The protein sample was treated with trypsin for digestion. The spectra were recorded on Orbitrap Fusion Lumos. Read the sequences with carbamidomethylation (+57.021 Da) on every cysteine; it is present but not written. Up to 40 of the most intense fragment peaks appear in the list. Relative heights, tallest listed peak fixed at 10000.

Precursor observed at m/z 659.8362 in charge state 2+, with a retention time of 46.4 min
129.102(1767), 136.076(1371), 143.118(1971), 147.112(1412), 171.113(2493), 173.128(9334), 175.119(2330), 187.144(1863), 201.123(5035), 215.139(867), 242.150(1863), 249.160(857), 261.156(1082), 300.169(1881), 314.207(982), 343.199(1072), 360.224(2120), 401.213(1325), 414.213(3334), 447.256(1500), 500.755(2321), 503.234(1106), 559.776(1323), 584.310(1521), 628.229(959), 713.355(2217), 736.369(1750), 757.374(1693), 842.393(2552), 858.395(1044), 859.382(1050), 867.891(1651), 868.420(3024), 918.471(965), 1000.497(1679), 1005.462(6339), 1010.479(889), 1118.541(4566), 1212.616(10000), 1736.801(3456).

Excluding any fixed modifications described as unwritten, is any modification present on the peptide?
No, none.

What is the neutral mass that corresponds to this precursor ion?
1317.658 Da [(m/z − 1.00728) × 2].

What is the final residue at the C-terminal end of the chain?
The residue is lysine (K).

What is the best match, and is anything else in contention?
1. SILYEEHSVNK 0.99

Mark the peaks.
173.128 is a2, 1005.462 is y8, 201.123 is b2, 1118.541 is y9, 842.393 is y7, 713.355 is y6, 360.224 is y3, 129.102 is y1-H2O, 584.310 is y5, 447.256 is y4, 147.112 is y1, 136.076 is imm. Y, 559.776 is y9 2+, 503.234 is y8 2+, 261.156 is y2, 343.199 is y3-NH3, 314.207 is b3

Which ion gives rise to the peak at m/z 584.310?
mz=584.310; ion=y5; description=the last 5 residues (HSVNK), charge 1+